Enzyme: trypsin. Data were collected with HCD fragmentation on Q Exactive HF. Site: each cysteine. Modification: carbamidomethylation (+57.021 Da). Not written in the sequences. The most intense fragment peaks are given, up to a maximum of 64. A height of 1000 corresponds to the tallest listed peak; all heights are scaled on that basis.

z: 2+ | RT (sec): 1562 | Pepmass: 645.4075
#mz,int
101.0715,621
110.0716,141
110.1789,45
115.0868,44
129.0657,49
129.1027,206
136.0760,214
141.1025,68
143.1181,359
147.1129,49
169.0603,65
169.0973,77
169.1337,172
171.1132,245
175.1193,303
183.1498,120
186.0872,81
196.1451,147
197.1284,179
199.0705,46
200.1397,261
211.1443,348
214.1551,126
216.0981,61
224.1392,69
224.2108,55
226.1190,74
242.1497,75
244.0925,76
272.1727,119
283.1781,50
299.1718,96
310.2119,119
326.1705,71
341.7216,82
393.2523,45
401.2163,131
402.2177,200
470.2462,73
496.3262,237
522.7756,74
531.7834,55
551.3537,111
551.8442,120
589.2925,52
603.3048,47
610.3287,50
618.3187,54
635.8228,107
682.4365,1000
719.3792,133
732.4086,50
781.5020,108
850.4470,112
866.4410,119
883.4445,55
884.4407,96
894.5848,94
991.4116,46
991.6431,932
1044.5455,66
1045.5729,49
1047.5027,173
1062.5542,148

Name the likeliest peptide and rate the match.
GLQPLVPGKKPR (0.99)

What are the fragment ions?
Imm-Q at 101.0715; a(2) at 143.1181; b(2) at 171.1132; y(1) at 175.1193; y(2) at 272.1727; int. PGK at 283.1781; b(3) at 299.1718; int. PLV at 310.2119; y(6)²⁺ at 341.7216; y(9)²⁺ at 496.3262; y(10)-NH3²⁺ at 551.8442; y(6) at 682.4365; y(7) at 781.5020; y(8) at 894.5848; y(9) at 991.6431

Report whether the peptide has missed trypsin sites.
1, namely after K9.

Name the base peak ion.
Ion: y(6). m/z: 682.4365. Corresponds to the last 6 residues (PGKKPR), charge 1+.

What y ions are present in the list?
y1, y2, y6, y7, y8 and y9.